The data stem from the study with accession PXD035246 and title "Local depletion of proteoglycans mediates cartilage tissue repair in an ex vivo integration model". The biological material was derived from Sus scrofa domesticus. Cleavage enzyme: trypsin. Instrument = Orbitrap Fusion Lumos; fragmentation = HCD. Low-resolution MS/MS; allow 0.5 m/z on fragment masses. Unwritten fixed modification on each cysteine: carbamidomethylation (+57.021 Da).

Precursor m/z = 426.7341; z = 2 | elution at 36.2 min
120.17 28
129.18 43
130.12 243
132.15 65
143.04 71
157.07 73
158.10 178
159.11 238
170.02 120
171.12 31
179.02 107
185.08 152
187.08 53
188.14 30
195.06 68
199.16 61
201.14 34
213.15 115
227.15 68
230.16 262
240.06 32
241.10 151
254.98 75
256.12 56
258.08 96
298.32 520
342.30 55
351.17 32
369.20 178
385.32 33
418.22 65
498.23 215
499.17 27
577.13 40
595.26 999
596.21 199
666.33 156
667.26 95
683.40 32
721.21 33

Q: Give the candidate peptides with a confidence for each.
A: WAPELAR(+10)
Probability correct: 0.99

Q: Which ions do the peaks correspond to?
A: 185.08 = y1 +R(+10), 256.12 = y2 +A, 369.20 = y3 +L, 498.23 = y4 +E, 595.26 = y5 +P, 298.32 = y5++, 666.33 = y6 +A, 258.08 = b2 +WA, 351.17 = y3-H2O, 240.06 = b2-H2O, 230.16 = a2, 499.17 = y4 isotope, 596.21 = y5 isotope